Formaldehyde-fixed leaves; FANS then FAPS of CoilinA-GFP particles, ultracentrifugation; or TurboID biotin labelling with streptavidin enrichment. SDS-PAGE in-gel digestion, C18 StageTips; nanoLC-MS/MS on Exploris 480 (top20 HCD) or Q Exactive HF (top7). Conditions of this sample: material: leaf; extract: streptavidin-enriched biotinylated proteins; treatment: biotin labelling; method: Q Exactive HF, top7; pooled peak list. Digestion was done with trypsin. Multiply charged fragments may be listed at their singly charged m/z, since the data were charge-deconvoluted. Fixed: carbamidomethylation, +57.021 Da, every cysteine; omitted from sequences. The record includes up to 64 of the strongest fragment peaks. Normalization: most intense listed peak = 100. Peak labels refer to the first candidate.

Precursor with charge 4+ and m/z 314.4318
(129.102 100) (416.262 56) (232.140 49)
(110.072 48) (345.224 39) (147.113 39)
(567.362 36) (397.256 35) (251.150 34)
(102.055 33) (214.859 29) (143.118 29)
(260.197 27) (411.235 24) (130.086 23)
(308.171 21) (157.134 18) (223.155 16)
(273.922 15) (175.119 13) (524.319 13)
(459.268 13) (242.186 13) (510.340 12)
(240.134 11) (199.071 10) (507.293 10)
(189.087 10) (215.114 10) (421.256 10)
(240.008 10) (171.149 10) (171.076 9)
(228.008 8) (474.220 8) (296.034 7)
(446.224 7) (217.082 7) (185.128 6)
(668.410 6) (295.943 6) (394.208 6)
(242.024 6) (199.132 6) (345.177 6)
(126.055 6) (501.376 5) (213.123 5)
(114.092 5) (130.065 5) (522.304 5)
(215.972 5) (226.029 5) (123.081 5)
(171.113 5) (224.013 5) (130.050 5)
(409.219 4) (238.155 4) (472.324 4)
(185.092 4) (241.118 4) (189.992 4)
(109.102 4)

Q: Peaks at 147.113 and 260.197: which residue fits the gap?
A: A residue mass of 113.084, that of leucine or isoleucine (L/I), matches the observed gap of 113.084.

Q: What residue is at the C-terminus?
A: The residue is lysine (K).

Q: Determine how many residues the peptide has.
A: 11 amino acid residues.

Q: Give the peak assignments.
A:
147.113 → y1
260.197 → y2
397.256 → y3
199.132 → y3²⁺
510.340 → y4
567.362 → y5
668.410 → y6
242.186 → b2
129.102 → y1-H2O
130.086 → y1-NH3
308.171 → int GLH
345.177 → int KES
409.219 → int TGLH
421.256 → int GLHL
474.220 → int KESE
102.055 → imm. E
110.072 → imm. H

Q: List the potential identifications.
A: LKESETGLHLK
Assignment confidence: secure

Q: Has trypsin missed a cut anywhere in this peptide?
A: The sequence shows 1: after K2.